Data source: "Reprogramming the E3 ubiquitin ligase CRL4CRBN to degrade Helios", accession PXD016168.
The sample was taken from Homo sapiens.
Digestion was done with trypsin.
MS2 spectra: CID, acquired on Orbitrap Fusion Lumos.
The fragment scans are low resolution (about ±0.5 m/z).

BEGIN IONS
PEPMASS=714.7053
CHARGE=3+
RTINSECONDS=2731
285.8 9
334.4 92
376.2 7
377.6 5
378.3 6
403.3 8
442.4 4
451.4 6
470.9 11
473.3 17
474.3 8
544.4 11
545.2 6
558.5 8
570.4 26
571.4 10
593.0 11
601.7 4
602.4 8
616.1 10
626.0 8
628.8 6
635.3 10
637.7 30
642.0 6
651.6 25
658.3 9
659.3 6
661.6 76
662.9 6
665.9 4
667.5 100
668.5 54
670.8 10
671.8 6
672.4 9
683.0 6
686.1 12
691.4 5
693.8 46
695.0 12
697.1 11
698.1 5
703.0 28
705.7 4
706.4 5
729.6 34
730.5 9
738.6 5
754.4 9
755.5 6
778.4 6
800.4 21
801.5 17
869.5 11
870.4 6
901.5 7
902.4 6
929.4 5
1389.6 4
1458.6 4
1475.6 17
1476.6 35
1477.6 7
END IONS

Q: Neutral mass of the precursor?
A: 2141.094 Da = 3 × (m/z − 1.00728).

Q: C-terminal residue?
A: Lysine (K)

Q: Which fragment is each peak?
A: 376.2 -> y1+ +K[+229.1629], 473.3 -> y2+ +P, 570.4 -> y3+ +P, 285.8 -> y3++, 667.5 -> y4+ +P, 334.4 -> y4++, 754.4 -> y5+ +S, 869.5 -> y6+ +S[+27.9949], 658.3 -> b4+, 800.4 -> b6+ +AA, 901.5 -> b7+ +T, 544.4 -> b9++ +GE, 637.7 -> b11++ +DA, 695.0 -> b12++ +S[+27.9949], 1475.6 -> b13+ +S, 738.6 -> b13++, 662.9 -> y11-H2O++, 686.1 -> b12-H2O++, 470.9 -> y7++ or b8-H2O++, 593.0 -> y9++ or b10-H2O++, 729.6 -> b13-H2O++ or b5+, 571.4 -> y3+ iso1, 668.5 -> y4+ iso1, 870.4 -> y6+ iso1

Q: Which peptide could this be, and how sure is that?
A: {"[+229.1629]-EVAEAATGEDAS[+27.9949]SPPPK[+229.1629]": "90%"}

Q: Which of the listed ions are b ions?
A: b4, b6, b7, b9, b11, b12 and b13.

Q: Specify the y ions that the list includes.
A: y1, y2, y3, y4, y5 and y6.

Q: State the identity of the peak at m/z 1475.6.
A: You are looking at b13+ at m/z 1475.6, which corresponds to the first 13 residues (EVAEAATGEDASS), charge 1+.

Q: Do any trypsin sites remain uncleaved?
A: No missed sites.